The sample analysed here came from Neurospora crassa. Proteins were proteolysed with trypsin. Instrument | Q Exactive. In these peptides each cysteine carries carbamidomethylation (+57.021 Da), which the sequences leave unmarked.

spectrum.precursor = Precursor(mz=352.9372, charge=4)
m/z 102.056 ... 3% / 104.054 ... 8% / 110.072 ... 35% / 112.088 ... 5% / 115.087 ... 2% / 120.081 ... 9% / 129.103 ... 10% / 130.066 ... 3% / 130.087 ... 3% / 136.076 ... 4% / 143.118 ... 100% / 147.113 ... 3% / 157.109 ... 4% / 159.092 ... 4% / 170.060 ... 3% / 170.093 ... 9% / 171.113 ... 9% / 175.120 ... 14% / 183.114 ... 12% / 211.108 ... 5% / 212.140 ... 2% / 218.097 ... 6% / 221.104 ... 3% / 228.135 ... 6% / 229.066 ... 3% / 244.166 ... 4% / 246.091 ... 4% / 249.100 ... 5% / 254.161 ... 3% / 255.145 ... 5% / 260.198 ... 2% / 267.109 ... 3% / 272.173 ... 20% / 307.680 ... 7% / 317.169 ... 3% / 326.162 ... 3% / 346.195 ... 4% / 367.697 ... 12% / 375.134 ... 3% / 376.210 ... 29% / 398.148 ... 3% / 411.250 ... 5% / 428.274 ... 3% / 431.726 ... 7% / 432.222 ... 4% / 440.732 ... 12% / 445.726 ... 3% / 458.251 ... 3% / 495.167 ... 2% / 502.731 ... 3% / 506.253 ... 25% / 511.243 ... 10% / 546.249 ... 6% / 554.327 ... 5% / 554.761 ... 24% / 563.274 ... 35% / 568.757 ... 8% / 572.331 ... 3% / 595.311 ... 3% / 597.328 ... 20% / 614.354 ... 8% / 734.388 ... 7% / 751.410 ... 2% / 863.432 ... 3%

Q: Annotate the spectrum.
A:
175.120 → y1
272.173 → y2
428.274 → y3
614.354 → y4
307.680 → y4++
751.410 → y5
376.210 → y5++
440.732 → y6++
506.253 → y7++
563.274 → y8++
171.113 → b2
157.109 → y1-H2O
254.161 → y2-H2O
255.145 → y2-NH3
411.250 → y3-NH3
597.328 → y4-NH3
734.388 → y5-NH3
367.697 → y5-NH3++
863.432 → y6-NH3
431.726 → y6-H2O++
432.222 → y6-NH3++
554.761 → y8-NH3++
143.118 → a2
218.097 → internal NM-CO
228.135 → internal LN
246.091 → internal NM
249.100 → internal EH-H2O
267.109 → internal EH
375.134 → internal NME
398.148 → internal MEH
102.056 → imm(E)
104.054 → imm(M)
110.072 → imm(H)
112.088 → imm(R-NH3)
159.092 → imm(W)

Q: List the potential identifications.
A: GLLNMEHWRPR
Certainty: 99%
Other candidates: none